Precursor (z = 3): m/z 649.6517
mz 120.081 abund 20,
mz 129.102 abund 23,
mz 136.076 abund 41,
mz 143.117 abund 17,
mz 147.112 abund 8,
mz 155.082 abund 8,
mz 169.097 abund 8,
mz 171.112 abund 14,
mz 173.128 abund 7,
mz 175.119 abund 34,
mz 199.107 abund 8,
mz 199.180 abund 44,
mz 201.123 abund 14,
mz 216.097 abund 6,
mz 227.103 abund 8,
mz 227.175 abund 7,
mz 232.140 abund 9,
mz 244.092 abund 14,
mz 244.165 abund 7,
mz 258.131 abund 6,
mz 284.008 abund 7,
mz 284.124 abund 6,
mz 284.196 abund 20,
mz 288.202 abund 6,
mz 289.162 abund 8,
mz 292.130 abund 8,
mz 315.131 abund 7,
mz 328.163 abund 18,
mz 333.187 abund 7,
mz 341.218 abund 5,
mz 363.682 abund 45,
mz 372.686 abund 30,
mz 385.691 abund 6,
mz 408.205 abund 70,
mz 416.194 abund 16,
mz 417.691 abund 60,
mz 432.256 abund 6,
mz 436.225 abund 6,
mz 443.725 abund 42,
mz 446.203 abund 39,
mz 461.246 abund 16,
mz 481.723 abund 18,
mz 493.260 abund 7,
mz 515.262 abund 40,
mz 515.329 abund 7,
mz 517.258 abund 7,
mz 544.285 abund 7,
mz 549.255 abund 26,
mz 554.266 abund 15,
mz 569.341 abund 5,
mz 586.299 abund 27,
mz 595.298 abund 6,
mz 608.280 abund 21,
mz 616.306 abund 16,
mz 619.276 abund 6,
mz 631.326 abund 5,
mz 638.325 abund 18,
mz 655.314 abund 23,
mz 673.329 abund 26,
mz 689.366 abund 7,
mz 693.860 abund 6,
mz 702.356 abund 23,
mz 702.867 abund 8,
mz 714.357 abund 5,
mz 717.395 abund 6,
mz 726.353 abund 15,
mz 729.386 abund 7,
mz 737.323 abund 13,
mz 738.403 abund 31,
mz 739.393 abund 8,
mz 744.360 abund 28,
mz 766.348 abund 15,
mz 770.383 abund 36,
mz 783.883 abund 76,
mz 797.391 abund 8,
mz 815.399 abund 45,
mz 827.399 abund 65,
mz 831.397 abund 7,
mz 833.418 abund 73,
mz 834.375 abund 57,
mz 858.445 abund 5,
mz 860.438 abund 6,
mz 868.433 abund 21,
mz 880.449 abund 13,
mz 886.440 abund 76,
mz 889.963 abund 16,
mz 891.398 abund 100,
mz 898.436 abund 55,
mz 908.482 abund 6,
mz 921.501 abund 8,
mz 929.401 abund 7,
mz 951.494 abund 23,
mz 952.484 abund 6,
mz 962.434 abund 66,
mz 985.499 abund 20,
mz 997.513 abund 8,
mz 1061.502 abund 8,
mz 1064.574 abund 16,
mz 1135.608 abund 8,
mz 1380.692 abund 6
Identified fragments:
175.119: y1 +R
232.140: y2 +G
333.187: y3 +T
461.246: y4 +Q
608.280: y5 +M[Oxidation]
737.323: y6 +E
834.375: y7 +P
417.691: y7²⁺
891.398: y8 +G
446.203: y8²⁺
962.434: y9 +A
481.723: y9²⁺
1061.502: y10 +V
155.082: b2 +PG
416.194: b5 +GGF
515.262: b6 +V
586.299: b7 +A
673.329: b8 +S
744.360: b9 +A
815.399: b10 +A
886.440: b11 +A
985.499: b12 +V
544.285: y5-CH4SO
770.383: y7-CH4SO
385.691: y7-CH4SO²⁺
827.399: y8-CH4SO
898.436: y9-CH4SO
831.397: y17-NH3²⁺
655.314: b8-H2O
726.353: b9-H2O
797.391: b10-H2O
858.445: a11
143.117: VA-CO internal
171.112: VA internal
199.107: PE-CO internal
227.103: PE internal
284.124: GPE internal
120.081: F immonium
Candidates:
* PGGGFVASAAAVAGPEM[Oxidation]QTGR, secure
Modified residues: oxidation on M17; Molecular formula: C82H131N25O28S; Error: +0.9 ppm; Share of listed intensity explained: 51%; Backbone bonds with an ion: 17 of 20; Organism: Homo sapiens; Order not fixed by the main ion series: P1-G2, G3-F5

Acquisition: The sample was prepared from Homo sapiens. How were the ions fragmented? By HCD.